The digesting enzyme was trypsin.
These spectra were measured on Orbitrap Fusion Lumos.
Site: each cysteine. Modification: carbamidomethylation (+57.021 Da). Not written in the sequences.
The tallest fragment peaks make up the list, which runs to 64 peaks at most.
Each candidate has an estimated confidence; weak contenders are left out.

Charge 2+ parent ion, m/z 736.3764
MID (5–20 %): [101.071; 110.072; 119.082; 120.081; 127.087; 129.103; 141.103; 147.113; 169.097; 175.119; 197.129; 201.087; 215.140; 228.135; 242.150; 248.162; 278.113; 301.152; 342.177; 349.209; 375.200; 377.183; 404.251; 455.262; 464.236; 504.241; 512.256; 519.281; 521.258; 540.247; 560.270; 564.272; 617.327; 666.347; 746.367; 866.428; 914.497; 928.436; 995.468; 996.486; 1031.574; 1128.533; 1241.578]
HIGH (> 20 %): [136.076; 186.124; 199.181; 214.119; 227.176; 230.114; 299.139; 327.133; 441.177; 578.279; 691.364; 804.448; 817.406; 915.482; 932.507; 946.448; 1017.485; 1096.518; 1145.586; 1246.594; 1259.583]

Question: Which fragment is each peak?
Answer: 147.113 [y1 +K], 248.162 [y2 +T], 349.209 [y3 +T], 464.236 [y4 +D], 521.258 [y5 +G], 578.279 [y6 +G], 691.364 [y7 +I], 804.448 [y8 +L], 932.507 [y9 +Q], 1031.574 [y10 +V], 327.133 [b2 +YY], 441.177 [b3 +N], 540.247 [b4 +V], 129.103 [y1-H2O], 560.270 [y6-H2O], 914.497 [y9-H2O], 915.482 [y9-NH3], 299.139 [a2], 228.135 [int IGG], 342.177 [int NVQ], 377.183 [int YNV], 455.262 [int NVQL], 101.071 [imm. Q], 136.076 [imm. Y]

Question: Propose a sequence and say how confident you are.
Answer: YYNVQLIGGDTTK
P(correct): 0.99
Likely interfering peptide: ILTQAEAEIEAER, charge 2, m/z 736.88; its peaks: 175.119 [y1], 227.176 [b2], 375.200 [y3], 504.241 [y4], 617.327 [y5], 746.367 [y6], 817.406 [y7], 946.448 [y8], 1017.485 [y9], 1246.594 [y11]